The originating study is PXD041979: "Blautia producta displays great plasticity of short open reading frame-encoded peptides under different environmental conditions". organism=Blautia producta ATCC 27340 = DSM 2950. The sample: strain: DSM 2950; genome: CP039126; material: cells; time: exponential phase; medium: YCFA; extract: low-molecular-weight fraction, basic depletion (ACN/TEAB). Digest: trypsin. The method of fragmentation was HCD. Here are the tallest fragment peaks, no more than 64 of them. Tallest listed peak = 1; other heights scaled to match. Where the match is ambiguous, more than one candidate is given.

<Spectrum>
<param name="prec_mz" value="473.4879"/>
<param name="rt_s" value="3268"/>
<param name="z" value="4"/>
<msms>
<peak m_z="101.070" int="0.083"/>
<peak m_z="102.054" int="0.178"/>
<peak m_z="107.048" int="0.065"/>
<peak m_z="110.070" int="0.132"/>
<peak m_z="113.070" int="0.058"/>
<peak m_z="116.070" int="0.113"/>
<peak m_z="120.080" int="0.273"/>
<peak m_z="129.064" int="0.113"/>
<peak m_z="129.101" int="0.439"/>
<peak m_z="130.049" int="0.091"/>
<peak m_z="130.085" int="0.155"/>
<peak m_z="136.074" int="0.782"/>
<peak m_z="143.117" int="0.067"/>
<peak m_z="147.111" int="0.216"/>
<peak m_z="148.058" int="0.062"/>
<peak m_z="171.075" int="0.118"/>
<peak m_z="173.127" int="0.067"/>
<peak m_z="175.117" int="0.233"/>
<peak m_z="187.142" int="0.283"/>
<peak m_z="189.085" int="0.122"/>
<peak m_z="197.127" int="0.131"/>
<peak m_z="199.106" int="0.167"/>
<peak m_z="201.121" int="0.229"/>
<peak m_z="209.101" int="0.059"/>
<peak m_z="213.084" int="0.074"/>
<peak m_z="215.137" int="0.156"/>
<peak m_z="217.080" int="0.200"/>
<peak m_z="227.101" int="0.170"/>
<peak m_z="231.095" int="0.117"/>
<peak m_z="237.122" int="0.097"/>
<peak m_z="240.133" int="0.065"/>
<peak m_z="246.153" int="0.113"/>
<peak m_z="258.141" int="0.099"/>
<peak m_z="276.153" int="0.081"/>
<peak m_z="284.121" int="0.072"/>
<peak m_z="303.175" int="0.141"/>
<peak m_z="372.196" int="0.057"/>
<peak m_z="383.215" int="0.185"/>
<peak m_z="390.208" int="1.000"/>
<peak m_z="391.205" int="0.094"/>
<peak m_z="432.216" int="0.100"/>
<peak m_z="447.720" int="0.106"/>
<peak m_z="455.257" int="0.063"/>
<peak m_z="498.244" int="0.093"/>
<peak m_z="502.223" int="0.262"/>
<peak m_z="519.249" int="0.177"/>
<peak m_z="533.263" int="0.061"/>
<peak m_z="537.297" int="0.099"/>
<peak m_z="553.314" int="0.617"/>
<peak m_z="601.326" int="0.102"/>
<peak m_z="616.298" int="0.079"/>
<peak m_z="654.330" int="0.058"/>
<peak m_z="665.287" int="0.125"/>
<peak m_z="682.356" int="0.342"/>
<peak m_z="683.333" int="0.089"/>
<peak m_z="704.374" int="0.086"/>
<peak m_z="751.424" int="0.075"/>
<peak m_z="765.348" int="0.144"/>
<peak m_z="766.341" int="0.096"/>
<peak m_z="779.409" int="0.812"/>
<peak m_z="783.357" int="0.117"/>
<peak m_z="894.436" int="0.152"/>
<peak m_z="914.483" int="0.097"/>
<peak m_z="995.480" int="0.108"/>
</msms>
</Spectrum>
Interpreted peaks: E immonium (102.054) | H immonium (110.070) | F immonium (120.080) | Y immonium (136.074) | y(1) (175.117) | internal TI-CO (187.142) | internal TD-CO (189.085) | internal TI-H2O (197.127) | internal PE-CO (199.106) | internal HA (209.101) | internal DP (213.084) | internal TI (215.137) | internal TD (217.080) | internal PE (227.101) | b(2)-H2O (240.133) | y(2) (246.153) | b(2) (258.141) | internal PEG (284.121) | y(3) (383.215) | y(7)^2 (390.208) | y(8)^2 (447.720) | y(9)^2 (498.244) | b(4)-NH3 (502.223) | b(4) (519.249) | y(5) (553.314) | b(5)-NH3 (665.287) | y(6) (682.356) | b(6)-H2O (765.348) | b(6)-NH3 (766.341) | y(7) (779.409) | b(6) (783.357) | y(8) (894.436) | y(9) (995.480)
Putative peptide: KEFNYTITDPEGIHAR (firm, 99%)
Modified residues: none | Mass error: -2.5 ppm | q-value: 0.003 | Protein: HPr family phosphocarrier protein (GXM18_13170, A0ABX6J8F5) | Taxon: Blautia producta | Neutral mass: 1889.922 Da | Order not shown by the fragments: K1-E2, F3-N4, Y5-T6, G12-I13